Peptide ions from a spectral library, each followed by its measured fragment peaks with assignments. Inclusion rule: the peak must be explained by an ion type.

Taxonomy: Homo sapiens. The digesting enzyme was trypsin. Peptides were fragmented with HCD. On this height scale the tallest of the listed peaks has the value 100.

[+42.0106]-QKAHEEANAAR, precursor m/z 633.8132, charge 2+
BEGIN PEAKS
175.119 [5] (y1)
281.162 [3] (b2-18)
282.145 [4] (b2-17)
299.172 [5] (b2)
317.192 [1] (y3)
370.210 [4] (b3)
449.213 [7] (y8^2)
484.732 [5] (y9^2)
490.242 [4] (b4-17)
502.274 [5] (y5)
619.288 [2] (b5-17)
624.808 [57] (precursor-18^2)
625.304 [100] (precursor-17^2)
631.316 [8] (y6)
760.359 [12] (y7)
897.416 [12] (y8)
968.453 [16] (y9)
1004.443 [1] (b9-17)
END PEAKS
How sure: 0.95

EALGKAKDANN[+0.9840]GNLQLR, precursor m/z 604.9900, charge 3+
BEGIN PEAKS
102.056 [8] (a1)
173.093 [48] (a2)
175.120 [25] (y1)
183.077 [24] (b2-18)
186.124 [30] (GK internal)
201.087 [37] (b2)
288.207 [7] (y2)
296.161 [5] (b3-18)
399.231 [6] (y3-17)
416.263 [20] (y3)
598.990 [24] (precursor-18^3)
643.392 [20] (y5)
657.844 [22] (y12^2)
700.409 [100] (y6)
721.888 [7] (y13^2)
741.891 [8] (y14-17^2)
750.392 [36] (y14^2)
798.433 [10] (y15-17^2)
806.942 [11] (y15^2)
815.438 [54] (y7)
929.479 [10] (y8)
1000.518 [22] (y9)
1115.543 [12] (y10)
END PEAKS
How sure: 0.99

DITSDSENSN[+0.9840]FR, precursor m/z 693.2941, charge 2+
BEGIN PEAKS
161.093 [7] (TS-28 internal)
171.078 [4] (TS-18 internal)
175.120 [6] (y1)
189.088 [7] (TS internal)
201.125 [100] (a2)
203.067 [3] (SD internal)
229.120 [30] (b2)
286.105 [7] (TSD-18 internal)
290.100 [1] (SDS internal)
304.117 [6] (TSD internal)
305.161 [1] (y2-17)
312.156 [7] (b3-18)
322.189 [33] (y2)
330.168 [9] (b3)
399.191 [5] (b4-18)
437.217 [3] (y3)
514.217 [3] (b5-18)
524.251 [5] (y4)
638.293 [17] (y5)
767.337 [10] (y6)
836.360 [1] (y7-18)
854.372 [32] (y7)
951.386 [1] (y8-18)
952.374 [3] (y8-17)
969.398 [30] (y8)
1038.420 [3] (y9-18)
1056.430 [36] (y9)
1139.465 [3] (y10-18)
1140.460 [4] (y10-17)
1157.478 [39] (y10)
END PEAKS
How sure: 0.98

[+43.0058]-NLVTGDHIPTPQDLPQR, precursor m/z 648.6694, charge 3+
BEGIN PEAKS
226.118 [11] (PQ internal)
243.145 [10] (a2)
271.139 [51] (b2)
310.114 [9] (GDH internal)
370.208 [10] (b3)
400.229 [16] (y3)
411.162 [16] (TGDH internal)
423.197 [8] (GDHI internal)
427.229 [32] (y7^2)
513.313 [22] (y4)
756.399 [9] (y6)
778.892 [8] (y14-18^2)
787.898 [23] (y14^2)
828.428 [6] (y15-18^2)
837.432 [19] (y15^2)
853.451 [26] (y7)
893.443 [7] (b8)
893.971 [6] (y16^2)
894.466 [8] (y16^2+i)
1033.540 [14] (y9-18)
1051.551 [100] (y9)
1091.544 [6] (b10)
1164.632 [7] (y10)
END PEAKS
How sure: 0.99

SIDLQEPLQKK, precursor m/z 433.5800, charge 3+
BEGIN PEAKS
129.103 [12] (y1-18)
130.087 [6] (y1-17)
147.113 [12] (y1)
173.129 [100] (a2)
183.113 [3] (b2-18)
183.149 [4] (PL-28 internal)
201.124 [52] (b2)
211.145 [3] (PL internal)
229.118 [14] (ID internal)
230.115 [2] (QE-28 internal)
240.097 [2] (QE-18 internal)
242.150 [6] (LQ internal)
257.161 [2] (QK internal)
258.109 [7] (QE internal)
275.208 [5] (y2)
316.151 [5] (b3)
339.203 [8] (PLQ internal)
357.178 [6] (DLQ internal)
385.256 [3] (y3-18)
386.241 [2] (y3-17)
403.268 [4] (y3)
467.300 [4] (PLQK internal)
486.222 [2] (DLQE internal)
613.404 [28] (y5)
724.438 [6] (y6-18)
742.447 [10] (y6)
852.502 [3] (y7-18)
853.483 [8] (y7-17)
870.501 [6] (y7)
END PEAKS
How sure: 0.90